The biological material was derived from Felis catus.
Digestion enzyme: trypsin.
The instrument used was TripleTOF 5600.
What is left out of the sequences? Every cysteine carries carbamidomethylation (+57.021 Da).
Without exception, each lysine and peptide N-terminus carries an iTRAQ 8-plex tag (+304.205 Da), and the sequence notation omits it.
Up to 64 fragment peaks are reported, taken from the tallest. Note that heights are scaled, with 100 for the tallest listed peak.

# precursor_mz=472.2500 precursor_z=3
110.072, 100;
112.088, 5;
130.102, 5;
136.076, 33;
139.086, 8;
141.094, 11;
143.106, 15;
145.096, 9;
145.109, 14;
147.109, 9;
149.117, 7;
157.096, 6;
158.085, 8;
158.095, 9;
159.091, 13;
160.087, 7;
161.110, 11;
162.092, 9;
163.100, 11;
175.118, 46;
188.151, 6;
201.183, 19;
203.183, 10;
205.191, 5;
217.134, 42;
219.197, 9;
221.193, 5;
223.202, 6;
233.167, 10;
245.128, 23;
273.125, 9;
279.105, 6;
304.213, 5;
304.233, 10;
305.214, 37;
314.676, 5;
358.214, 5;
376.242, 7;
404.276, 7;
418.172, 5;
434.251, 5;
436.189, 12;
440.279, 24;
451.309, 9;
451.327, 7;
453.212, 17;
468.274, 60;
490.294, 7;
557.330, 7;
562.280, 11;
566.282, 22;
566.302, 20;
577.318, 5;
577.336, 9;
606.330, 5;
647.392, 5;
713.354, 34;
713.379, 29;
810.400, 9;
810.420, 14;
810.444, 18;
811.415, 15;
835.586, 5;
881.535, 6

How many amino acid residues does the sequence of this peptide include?
Residue count: 8.

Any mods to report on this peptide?
Modifications to report: none.

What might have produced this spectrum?
YHPFLYDR
Confidence: confident, 99%
Other contenders: none

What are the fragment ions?
110.072 [immonium H] | 468.274 [b1] | 175.118 [y1] | 217.134 [int(PF-CO)] | 305.214 [cleaved tag] | 713.354 [y5] | 136.076 [immonium Y] | 440.279 [a1] | 245.128 [int(PF)] | 566.302 [y4] | 453.212 [y3] | 810.420 [y6] | 436.189 [y3-NH3] | 158.095 [y1-NH3] | 577.336 [a2] | 358.214 [int(PFL)] | 112.088 [immonium R-NH3]

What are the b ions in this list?
b1.